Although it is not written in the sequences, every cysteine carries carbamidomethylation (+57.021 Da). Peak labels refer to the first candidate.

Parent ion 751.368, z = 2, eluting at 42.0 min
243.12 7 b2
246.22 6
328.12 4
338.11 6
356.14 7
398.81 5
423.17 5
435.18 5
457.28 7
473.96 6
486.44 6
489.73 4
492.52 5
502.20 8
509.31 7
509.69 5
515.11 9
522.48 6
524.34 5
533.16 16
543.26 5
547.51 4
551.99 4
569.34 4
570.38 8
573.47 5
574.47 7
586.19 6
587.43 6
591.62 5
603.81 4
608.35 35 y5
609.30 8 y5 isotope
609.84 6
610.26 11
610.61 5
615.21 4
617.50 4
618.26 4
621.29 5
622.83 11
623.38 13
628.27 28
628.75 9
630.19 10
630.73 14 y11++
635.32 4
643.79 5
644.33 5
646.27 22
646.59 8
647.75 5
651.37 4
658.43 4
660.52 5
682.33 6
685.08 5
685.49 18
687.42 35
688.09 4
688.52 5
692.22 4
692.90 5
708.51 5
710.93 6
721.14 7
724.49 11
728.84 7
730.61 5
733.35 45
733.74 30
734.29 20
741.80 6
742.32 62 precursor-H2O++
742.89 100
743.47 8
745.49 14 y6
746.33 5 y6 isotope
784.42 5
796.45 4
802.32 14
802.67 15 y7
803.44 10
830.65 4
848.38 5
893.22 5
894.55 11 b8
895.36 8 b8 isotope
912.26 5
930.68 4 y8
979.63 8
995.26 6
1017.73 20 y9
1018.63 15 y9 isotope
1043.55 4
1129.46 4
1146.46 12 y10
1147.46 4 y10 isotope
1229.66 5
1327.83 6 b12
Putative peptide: ELLESQGHGNYVR
Posterior probability: 0.99
Modifications: none | Molecular formula: C64H100N20O22 | Share of listed intensity explained: 24% | Bonds covered: 8 of 12 | Measured neutral mass: 1500.721 Da

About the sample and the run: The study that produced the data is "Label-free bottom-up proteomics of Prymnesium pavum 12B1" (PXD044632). Sampled organism(s): Prymnesium parvum. Sample details: strain: 12B1; material: lyophilized cell pellet; extract: tryptic peptides (urea/SDS lysate). Protease for the digest: trypsin. Tandem mass spectra were obtained on Orbitrap Fusion by means of CID fragmentation. Low-resolution MS/MS; allow 0.5 m/z on fragment masses.